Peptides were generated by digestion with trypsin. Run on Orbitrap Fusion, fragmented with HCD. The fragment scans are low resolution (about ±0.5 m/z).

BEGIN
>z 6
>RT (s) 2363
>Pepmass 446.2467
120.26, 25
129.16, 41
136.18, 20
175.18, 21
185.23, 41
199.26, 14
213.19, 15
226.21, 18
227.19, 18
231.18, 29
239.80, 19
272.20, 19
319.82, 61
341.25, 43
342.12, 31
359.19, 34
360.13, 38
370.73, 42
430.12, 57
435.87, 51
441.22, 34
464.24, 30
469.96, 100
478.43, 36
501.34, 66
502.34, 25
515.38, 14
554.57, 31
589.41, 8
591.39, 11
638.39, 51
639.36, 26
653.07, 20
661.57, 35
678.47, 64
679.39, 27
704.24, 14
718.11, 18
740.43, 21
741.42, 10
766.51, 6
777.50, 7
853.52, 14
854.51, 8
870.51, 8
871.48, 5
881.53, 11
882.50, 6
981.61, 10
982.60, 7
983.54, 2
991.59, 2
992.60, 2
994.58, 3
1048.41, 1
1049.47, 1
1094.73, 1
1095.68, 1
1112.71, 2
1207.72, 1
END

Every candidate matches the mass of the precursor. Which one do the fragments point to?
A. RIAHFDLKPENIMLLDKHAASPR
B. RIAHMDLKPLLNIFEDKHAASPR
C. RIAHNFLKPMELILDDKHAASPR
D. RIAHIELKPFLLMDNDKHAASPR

Option A: RIAHFDLKPENIMLLDKHAASPR. b and y ions with a match: 26 for A, 18 for B, 18 for C and 18 for D.

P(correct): 99%
Fragment matches: 501.34 -> y5, 319.82 -> y6²⁺, 430.12 -> y4, 638.39 -> y6, 341.25 -> b3, 370.73 -> b6²⁺, 129.16 -> a1, 478.43 -> b4, 661.57 -> b11²⁺, 441.22 -> y8²⁺ or b11³⁺, 359.19 -> y3, 639.36 -> y6 M+1, 502.34 -> y5 M+1, 120.26 -> imm F, 175.18 -> y1, 740.43 -> b6, 272.20 -> y2, 239.80 -> b4²⁺, 718.11 -> b12²⁺, 853.52 -> b7, 881.53 -> y8, 741.42 -> b6 M+1, 981.61 -> b8, 854.51 -> b7 M+1, 982.60 -> b8 M+1, 766.51 -> y7, 882.50 -> y8 M+1, 994.58 -> y9, 1207.72 -> b10